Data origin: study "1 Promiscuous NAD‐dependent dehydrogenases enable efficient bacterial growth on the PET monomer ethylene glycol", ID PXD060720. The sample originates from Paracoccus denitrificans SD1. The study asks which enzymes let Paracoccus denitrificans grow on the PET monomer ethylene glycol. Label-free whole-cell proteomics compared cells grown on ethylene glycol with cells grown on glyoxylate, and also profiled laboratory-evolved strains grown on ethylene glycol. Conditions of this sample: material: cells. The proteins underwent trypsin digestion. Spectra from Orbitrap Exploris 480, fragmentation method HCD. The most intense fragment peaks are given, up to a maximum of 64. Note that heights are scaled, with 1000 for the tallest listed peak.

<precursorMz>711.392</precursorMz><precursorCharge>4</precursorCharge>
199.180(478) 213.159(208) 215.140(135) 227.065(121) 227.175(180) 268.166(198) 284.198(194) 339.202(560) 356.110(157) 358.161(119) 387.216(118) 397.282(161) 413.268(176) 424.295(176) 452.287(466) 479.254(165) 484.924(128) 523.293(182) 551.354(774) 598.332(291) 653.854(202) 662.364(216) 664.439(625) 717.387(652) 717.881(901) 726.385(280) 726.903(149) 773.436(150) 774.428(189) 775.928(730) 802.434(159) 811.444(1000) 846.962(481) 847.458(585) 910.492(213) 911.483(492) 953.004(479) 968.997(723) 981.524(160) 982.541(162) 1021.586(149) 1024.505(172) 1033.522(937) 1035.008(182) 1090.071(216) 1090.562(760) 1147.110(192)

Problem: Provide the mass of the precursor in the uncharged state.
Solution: Applying (m/z − 1.00728) × 4 yields 2841.539 Da.

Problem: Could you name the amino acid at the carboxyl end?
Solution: Lysine, i.e. K.

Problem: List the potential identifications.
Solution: GPIALVLIEDEAAVQQTLAHHLTAGFK
How sure: 0.99
Lower-ranked matches: none found

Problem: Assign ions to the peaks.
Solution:
m/z 199.180: internal-LI-CO
m/z 213.159: internal-LV
m/z 215.140: internal-TL
m/z 227.175: internal-LI
m/z 268.166: b3
m/z 284.198: internal-ALV
m/z 339.202: b4
m/z 358.161: internal-IED
m/z 387.216: y7^2
m/z 397.282: internal-IALV
m/z 424.295: a5
m/z 452.287: b5
m/z 523.293: y5
m/z 551.354: b6
m/z 598.332: y11^2
m/z 653.854: y12-NH3^2
m/z 662.364: y12^2
m/z 664.439: b7
m/z 717.387: y13-H2O^2
m/z 717.881: y13-NH3^2
m/z 726.385: y13^2
m/z 773.436: y7
m/z 775.928: y14^2
m/z 802.434: y15-H2O^2
m/z 811.444: y15^2
m/z 846.962: y16^2
m/z 847.458: y16^2 13C
m/z 910.492: y8
m/z 911.483: y17^2
m/z 968.997: y18^2
m/z 981.524: y9
m/z 1021.586: b10
m/z 1024.505: y19-H2O^2
m/z 1033.522: y19^2
m/z 1090.071: y20^2

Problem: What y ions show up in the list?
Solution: y5, y7, y8, y9, y11, y12, y13, y14, y15, y16, y17, y18, y19 and y20.

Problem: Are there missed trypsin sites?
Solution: Count: 0.